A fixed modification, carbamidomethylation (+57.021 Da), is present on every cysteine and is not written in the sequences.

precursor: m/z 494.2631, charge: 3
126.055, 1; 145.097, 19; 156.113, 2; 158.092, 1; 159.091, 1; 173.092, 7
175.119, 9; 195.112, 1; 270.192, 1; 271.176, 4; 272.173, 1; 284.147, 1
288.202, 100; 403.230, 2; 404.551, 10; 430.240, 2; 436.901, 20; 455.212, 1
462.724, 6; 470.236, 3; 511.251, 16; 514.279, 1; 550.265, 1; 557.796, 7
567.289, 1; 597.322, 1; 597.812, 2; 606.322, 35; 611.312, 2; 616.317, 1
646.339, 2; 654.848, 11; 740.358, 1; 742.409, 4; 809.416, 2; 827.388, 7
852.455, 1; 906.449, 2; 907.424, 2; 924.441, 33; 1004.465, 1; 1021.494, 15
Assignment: TAPPSERPLEDLR
Match probability: 99%
Modifications: none | Chemical formula: C63H105N19O22 | Mass error: -0.5 ppm | Intensity explained: 71% | From protein: Reticulon-2 (RTN2, O75298) | Residues: 129-141 | Organism: Homo sapiens | Measured neutral mass: 1479.767 Da | Stretches of unproven order: T1-A2, E6-R7, P8-E10
Annotation: 288.202: y2, 606.322: y10++, 436.901: y11+++, 145.097: a2, 654.848: y11++, 404.551: y10+++, 175.119: y1, 557.796: y9++, 173.092: b2, 742.409: y6, 271.176: y2-NH3, 470.236: internal PSER, 403.230: y3, 597.812: y10-NH3++, 646.339: y11-NH3++, 158.092: y1-NH3, 567.289: internal PPSER, 455.212: internal PLED, 270.192: y2-H2O, 597.322: y10-H2O++, 195.112: internal PP, 514.279: y8++

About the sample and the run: Taxon: Homo sapiens. Fragmented using HCD.